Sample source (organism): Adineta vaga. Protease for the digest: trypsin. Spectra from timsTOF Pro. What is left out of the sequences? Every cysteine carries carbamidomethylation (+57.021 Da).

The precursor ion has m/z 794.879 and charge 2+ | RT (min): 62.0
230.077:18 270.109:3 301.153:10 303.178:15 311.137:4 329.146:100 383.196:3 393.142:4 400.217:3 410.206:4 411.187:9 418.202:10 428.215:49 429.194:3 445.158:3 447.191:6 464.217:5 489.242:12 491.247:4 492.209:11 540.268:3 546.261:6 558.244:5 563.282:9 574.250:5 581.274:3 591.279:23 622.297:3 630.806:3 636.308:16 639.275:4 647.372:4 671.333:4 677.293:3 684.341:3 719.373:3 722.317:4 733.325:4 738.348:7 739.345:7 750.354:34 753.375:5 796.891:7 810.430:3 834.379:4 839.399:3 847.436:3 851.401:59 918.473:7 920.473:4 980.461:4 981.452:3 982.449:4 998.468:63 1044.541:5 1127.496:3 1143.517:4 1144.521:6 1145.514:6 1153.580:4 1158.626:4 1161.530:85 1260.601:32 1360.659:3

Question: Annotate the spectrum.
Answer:
y2 +QR	303.178
y3 +D	418.202
y4 +A	489.242
y5 +F	636.308
y6 +N	750.354
y10	1260.601
y10²⁺	630.806
b2 +ND	230.077
b3 +V	329.146
b7	839.399
y6-NH3	733.325
y10-NH3²⁺	622.297
y11-H2O²⁺	671.333
b3-H2O	311.137
a3	301.153
int(DVIY)	491.247

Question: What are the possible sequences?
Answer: NDVIYFSNFADQR
Confidence: secure

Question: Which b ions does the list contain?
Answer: b2, b3 and b7.